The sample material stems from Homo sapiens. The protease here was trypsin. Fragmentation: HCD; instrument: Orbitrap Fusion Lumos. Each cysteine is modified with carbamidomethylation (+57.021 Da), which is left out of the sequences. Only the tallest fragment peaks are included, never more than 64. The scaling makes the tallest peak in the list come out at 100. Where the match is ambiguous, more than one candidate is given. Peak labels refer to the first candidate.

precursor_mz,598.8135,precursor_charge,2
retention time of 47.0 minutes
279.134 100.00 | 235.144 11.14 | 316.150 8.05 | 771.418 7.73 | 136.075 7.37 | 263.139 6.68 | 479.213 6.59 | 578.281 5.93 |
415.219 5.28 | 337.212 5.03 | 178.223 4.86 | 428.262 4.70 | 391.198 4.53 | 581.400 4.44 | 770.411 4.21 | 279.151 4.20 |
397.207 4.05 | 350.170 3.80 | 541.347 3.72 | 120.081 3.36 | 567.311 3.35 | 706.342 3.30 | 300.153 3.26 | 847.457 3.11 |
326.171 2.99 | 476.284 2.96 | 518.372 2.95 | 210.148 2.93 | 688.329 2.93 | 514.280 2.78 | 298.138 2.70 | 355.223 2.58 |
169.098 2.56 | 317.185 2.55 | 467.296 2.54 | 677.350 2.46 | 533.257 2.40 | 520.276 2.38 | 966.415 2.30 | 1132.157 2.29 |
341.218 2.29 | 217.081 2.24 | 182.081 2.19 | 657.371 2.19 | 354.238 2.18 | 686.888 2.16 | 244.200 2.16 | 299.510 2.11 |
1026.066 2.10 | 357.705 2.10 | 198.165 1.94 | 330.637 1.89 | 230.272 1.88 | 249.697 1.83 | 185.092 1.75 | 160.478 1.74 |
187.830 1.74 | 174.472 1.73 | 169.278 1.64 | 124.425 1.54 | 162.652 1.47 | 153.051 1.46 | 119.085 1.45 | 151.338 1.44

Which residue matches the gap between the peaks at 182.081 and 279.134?
The gap equals 97.053 and corresponds to proline (P), which has a residue mass of 97.053.

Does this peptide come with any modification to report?
No.

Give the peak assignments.
136.075 -> Y immonium | 169.098 -> AP internal | 182.081 -> y1 | 217.081 -> SE internal | 235.144 -> a2 | 263.139 -> b2 | 279.134 -> y2 | 298.138 -> VSE-H2O internal | 316.150 -> VSE internal | 341.218 -> VIGA internal | 350.170 -> b3 | 415.219 -> VSEV internal | 479.213 -> b4 | 520.276 -> y5 | 578.281 -> b5 | 677.350 -> b6 | 847.457 -> b8

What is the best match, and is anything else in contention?
- YVSEVVIGAPY 0.99

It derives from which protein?
Ethanolamine-phosphate cytidylyltransferase (PCYT2, Q99447), residues 280 to 290.